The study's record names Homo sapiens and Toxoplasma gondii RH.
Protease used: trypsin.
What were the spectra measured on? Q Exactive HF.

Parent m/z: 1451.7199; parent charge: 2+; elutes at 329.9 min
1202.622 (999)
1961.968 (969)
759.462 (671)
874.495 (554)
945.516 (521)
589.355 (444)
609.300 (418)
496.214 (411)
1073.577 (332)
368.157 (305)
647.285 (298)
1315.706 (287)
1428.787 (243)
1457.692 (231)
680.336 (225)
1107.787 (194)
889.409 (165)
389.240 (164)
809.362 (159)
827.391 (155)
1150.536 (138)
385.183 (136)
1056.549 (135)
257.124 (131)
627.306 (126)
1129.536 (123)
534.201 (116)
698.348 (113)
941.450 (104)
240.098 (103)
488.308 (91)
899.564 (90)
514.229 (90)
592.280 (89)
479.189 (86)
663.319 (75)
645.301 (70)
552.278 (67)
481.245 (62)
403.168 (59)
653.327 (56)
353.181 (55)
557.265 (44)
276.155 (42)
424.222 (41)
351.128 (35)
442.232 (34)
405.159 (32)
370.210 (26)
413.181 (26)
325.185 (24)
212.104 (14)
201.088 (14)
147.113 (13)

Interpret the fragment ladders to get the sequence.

A neutral mass of 2901.425 Da follows from the precursor at m/z 1451.7199 with charge 2+.

y ions: C-terminus first, starting mass water plus a proton (19.018):
y1 147.113: +128.095 = K
y2 276.155: +129.042 = E
y3 389.240: +113.085 = L/I
y4 488.308: +99.068 = V
y5 589.355: +101.047 = T
y7 759.462: +170.107 = a mass that would fit A + V, or G + L/I
y8 874.495: +115.033 = D
y9 945.516: +71.021 = A
y10 1073.577: +128.061 = Q
y11 1202.622: +129.045 = E
y12 1315.706: +113.084 = L/I
y13 1428.787: +113.081 = L/I
y? 1961.968: +533.181 = residues not identified by this step
MH+ - last y ion: 940.46 = residues not identified by this step

b ladder, starting at 1.007 for a proton, read from the N-terminus:
b? 514.229: +513.222 = residues not identified by this step
b? 627.306: +113.077 = L/I
b? 698.348: +71.042 = A
b? 827.391: +129.043 = E
b? 941.450: +114.059 = N

What the steps support is {513.222}LAEN{533.181}LLEQAD{170.107}TVLEK; they leave the rest open. L = Leu or Ile.

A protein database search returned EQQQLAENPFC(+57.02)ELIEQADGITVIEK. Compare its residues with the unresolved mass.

EQQQ accounts for the 513.222 gap (calc. 513.218).
PFC(+57.02)E accounts for the 533.181 gap (calc. 533.194).
GI accounts for the 170.107 gap (calc. 170.106).
The whole peptide comes to 2901.407 Da, against 2901.425 measured.

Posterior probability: 0.99
Labelled peaks:
y11	1202.622
y17	1961.968
y7	759.462
y8	874.495
y9	945.516
y5	589.355
b5-18	609.300
b4-18	496.214
y10	1073.577
b3-18	368.157
int PFC(+57.02)EL	647.285
y12	1315.706
y13	1428.787
b6-18	680.336
y3	389.240
b7	827.391
int QQQ	385.183
y10-17	1056.549
int QQ	257.124
b5	627.306
y20-18^2+	1129.536
int PFC(+57.02)E	534.201
b6	698.348
b8	941.450
b2-18	240.098
y4	488.308
b4	514.229
y2	276.155
int QLAE	442.232
int PFC(+57.02)	405.159
int QQL	370.210
int NP	212.104
int AE	201.088
y1	147.113